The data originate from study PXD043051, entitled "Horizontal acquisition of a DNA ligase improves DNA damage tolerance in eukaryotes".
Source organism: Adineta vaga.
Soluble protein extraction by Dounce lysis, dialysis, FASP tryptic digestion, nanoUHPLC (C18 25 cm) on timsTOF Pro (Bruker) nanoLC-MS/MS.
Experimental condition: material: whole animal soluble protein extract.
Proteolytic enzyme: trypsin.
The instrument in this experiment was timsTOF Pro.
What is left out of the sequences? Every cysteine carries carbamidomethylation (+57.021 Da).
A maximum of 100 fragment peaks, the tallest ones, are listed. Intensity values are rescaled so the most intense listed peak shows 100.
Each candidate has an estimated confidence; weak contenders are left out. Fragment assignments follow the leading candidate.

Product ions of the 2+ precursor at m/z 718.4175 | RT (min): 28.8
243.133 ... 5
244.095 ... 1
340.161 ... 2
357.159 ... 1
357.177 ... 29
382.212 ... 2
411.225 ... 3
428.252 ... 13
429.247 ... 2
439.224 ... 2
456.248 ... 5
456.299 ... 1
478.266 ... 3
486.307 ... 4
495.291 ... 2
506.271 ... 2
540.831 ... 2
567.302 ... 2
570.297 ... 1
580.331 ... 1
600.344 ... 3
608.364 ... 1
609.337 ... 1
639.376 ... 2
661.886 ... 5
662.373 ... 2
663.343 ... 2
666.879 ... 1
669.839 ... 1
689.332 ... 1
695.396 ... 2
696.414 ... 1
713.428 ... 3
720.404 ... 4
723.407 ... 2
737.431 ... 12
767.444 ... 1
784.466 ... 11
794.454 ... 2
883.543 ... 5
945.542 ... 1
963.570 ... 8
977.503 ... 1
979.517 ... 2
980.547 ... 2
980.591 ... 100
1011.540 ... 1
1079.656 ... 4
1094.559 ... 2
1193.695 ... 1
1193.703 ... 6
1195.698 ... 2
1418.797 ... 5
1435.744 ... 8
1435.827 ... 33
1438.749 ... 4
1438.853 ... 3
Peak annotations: 486.307 = y4 | 600.344 = y5 | 713.428 = y6 | 784.466 = y7 | 883.543 = y8 | 980.591 = y9 | 1079.656 = y10 | 1193.703 = y11 | 661.886 = y12^2+ | 243.133 = b2 | 357.177 = b3 | 456.248 = b4 | 723.407 = b7 | 696.414 = y6-17 | 767.444 = y7-17 | 963.570 = y9-17 | 439.224 = b4-17 | 428.252 = a4 | 1435.827 = p | 244.095 = int. EN | 495.291 = int. PVALN | 609.337 = int. PVALNN
Proposed sequence: IENVPVALNNKPK (99%)
Elemental formula: C64H110N18O19
Calculated mass: 1434.8195 Da
Precursor error: +0.7 ppm
Cleavages seen: 9 of 12
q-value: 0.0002
Observed mass: 1434.820 Da
Order taken from the database: N10-K13